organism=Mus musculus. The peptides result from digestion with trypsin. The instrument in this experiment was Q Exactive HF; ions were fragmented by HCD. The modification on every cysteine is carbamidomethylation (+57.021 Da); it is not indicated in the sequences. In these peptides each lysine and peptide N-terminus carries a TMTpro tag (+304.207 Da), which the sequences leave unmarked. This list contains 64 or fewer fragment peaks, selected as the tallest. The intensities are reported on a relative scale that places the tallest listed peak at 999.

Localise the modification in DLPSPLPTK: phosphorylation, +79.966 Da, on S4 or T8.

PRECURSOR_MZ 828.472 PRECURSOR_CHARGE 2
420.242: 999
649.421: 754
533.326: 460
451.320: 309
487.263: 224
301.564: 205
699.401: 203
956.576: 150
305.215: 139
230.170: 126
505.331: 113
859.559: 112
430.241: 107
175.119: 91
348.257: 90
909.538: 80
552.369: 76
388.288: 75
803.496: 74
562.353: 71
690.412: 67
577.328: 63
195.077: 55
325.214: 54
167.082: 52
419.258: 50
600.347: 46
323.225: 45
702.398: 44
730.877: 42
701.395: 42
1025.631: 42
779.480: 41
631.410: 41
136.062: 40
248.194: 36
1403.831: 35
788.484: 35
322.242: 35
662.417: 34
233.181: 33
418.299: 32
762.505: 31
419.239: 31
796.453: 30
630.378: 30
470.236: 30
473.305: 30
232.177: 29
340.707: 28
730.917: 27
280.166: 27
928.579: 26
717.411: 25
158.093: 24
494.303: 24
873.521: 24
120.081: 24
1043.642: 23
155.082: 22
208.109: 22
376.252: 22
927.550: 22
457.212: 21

For y2+ at 552.369, y3+ at 649.421 and y5+ at 859.559, S4 gives a match and placement on T8 gives none. The modification is assigned to S4: DLPS[Phospho]PLPTK.

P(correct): 99%
Assignments:
305.215	whole tag
420.242	b1+
451.320	y1+
505.331	a2+
533.326	b2+
552.369	y2+
630.378	b3+
631.410	y3-H2O+
649.421	y3+
699.401	b4-H3PO4+
762.505	y4+
779.480	prec-H3PO4++
796.453	b5-H3PO4+
859.559	y5+
909.538	b6-H3PO4+
928.579	y6-H3PO4+
1025.631	y7-H3PO4+